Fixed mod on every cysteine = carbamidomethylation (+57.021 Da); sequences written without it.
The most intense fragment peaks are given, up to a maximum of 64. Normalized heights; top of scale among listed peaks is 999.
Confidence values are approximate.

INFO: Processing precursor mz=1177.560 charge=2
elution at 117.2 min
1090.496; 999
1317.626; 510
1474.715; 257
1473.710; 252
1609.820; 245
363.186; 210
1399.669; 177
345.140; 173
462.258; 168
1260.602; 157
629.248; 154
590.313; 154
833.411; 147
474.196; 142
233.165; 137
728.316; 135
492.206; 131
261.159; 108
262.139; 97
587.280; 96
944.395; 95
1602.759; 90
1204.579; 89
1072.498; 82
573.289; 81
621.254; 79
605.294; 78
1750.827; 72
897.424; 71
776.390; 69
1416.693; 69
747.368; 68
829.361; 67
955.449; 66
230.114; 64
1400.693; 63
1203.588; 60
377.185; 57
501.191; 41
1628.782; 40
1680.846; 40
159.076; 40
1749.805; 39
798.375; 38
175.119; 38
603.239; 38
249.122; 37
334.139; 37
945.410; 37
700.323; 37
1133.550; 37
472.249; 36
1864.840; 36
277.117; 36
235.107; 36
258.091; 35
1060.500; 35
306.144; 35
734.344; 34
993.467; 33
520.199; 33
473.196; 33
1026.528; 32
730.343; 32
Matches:
1. IFTGADFEGVGGLPCGWQVTDK (99%)
Mods: only the fixed ones
Calculated mass: 2353.1049 Da
Cleavages seen: 16 of 21
Protein: Carbon monoxide dehydrogenase, large subunit (coxL-1, Q5LT95)
Residues: 67-88
Organism: Ruegeria pomeroyi
Observed mass: 2353.105 Da
Peak assignments:
mz,ion
159.076,TG internal
230.114,TGA internal
233.165,a2
249.122,FT internal
258.091,PC internal
261.159,b2
262.139,y2
277.117,FE internal
306.144,FTG internal
334.139,ADF internal
345.140,TGAD internal
363.186,y3
462.258,y4
472.249,b5-H2O
501.191,PCGW internal
573.289,y5-NH3
587.280,b6-H2O
590.313,y5
605.294,b6
629.248,PCGWQ internal
728.316,PCGWQV internal
734.344,b7-H2O
776.390,y6
833.411,y7
1072.498,y9-H2O
1090.496,y9
1203.588,y10
1260.602,y11
1317.626,y12
1399.669,y13-NH3
1416.693,y13
1473.710,y14
1474.715,y14 M+1
1602.759,y15
1749.805,y16
1864.840,y17

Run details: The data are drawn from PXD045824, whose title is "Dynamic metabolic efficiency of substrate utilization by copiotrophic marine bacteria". Species in the dataset: Alteromonas macleodii and Ruegeria pomeroyi DSS-3. Conditions of this sample: strain: DSS-3; material: cells; medium: acetate. The protease here was trypsin. MS instrument: Orbitrap Fusion.